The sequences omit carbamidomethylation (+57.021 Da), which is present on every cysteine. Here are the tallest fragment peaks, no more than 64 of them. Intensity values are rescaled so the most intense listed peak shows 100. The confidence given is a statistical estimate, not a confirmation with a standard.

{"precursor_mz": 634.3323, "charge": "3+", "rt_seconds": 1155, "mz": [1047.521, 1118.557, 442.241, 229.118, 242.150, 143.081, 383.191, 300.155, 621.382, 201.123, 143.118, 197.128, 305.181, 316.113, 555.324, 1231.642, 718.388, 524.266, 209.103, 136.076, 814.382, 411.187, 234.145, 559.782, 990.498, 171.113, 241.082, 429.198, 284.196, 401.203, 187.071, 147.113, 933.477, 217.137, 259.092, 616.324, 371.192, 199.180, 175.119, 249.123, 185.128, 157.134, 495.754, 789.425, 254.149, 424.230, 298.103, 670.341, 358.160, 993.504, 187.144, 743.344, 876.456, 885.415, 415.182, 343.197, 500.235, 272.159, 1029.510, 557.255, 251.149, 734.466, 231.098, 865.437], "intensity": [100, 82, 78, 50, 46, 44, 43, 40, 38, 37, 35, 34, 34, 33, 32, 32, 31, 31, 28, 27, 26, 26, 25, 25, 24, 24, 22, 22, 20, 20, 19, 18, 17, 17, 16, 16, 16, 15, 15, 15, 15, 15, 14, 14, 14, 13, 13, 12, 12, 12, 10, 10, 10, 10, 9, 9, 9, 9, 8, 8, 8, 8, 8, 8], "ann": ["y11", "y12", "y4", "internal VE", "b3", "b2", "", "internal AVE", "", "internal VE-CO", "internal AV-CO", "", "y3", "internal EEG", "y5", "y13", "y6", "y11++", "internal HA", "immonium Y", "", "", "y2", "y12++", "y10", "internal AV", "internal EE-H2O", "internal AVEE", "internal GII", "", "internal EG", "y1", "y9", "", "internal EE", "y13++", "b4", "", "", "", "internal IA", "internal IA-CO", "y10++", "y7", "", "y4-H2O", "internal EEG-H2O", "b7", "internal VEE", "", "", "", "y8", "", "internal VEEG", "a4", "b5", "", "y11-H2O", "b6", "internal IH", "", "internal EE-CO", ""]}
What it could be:
1. AAVEEGIIAGGGSAYIHASK (prob. 99%)
Modifications: none
Calculated mass: 1899.9690 Da
Mass error: +3.2 ppm
Matched intensity: 78%
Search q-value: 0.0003
Order not fixed by the main ion series: none

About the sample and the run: Digested with trypsin. Mass spectrometer: Q Exactive. Fragmentation method: HCD.